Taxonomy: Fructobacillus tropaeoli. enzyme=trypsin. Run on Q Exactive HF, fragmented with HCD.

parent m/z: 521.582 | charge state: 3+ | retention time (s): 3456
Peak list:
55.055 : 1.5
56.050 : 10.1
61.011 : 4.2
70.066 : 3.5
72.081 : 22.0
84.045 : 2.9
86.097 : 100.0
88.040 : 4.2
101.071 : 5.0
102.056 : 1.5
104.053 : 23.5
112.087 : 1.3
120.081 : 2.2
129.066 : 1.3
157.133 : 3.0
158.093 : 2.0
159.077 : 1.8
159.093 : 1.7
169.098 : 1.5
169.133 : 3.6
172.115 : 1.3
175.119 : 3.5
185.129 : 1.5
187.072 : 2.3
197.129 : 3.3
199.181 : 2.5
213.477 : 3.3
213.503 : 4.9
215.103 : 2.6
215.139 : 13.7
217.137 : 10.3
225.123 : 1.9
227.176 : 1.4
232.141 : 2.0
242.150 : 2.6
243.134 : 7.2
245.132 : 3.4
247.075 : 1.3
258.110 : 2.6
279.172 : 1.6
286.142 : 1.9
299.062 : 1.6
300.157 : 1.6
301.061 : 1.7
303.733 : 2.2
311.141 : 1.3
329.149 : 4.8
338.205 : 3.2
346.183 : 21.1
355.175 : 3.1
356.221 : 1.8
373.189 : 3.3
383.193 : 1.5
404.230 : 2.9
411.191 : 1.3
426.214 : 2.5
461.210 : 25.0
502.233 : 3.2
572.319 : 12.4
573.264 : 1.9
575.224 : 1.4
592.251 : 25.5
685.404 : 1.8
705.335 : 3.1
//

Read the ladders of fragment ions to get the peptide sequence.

The uncharged mass of the precursor at m/z 521.582 (3+) is 1561.724 Da.

Reading from the C-terminal end, the y series starts at water plus a proton (19.018):
y1 175.119: +156.101 = R
y2 232.141: +57.022 = G
y3 346.183: +114.042 = N
y4 461.210: +115.027 = D
y5 592.251: +131.041 = M
y6 705.335: +113.084 = L/I
The gap from the last y ion to the whole peptide (MH+) is 857.40, which corresponds to an unresolved gap

Beginning at a proton (1.007), read the b ions from the N-terminus:
b2 245.132: +244.125 = tentatively F + P, or L/I + M, order unknown
b3 373.189: +128.057 = Q
b4 502.233: +129.044 = E
b5 573.264: +71.031 = A

Between the cleavages of b 573.264 and y 705.335, by the precursor mass: 285.14 = tentatively E + R, or V + W, order unknown

Together the steps give [244.125]QEA[285.14]LMDNGR, with each open stretch written as its mass. L = Leu or Ile.

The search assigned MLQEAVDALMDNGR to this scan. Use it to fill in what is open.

Gap 244.125 -> ML (244.125)
Gap 285.14 -> VDA (285.132)
Total: 1561.723 Da calculated, 1561.724 Da from the precursor.

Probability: 0.99
Fragment ions: 86.097: immonium L/I, 592.251: y(5), 461.210: y(4), 104.053: immonium M, 72.081: immonium V, 346.183: y(3), 217.137: a(2), 101.071: immonium Q, 88.040: immonium D, 175.119: y(1), 245.132: b(2), 373.189: b(3), 502.233: b(4), 705.335: y(6), 157.133: int. AL-CO, 84.045: immonium E-H2O, 215.103: int. VD, 258.110: int. QE, 242.150: int. LQ, 187.072: int. DA, 232.141: y(2), 158.093: y(1)-NH3, 573.264: b(5), 286.142: int. AVD, 159.077: int. DA-CO, 300.157: int. EAV, 185.129: int. AL, 102.056: immonium E, 575.224: y(5)-NH3, 112.087: immonium R-NH3, 247.075: int. MD
Another precursor seems to contribute: EILLPAWAK/2 at m/z 520.81, with 243.134: b(2), 356.221: b(3), 404.230: y(3), 572.319: y(5), 685.404: y(6)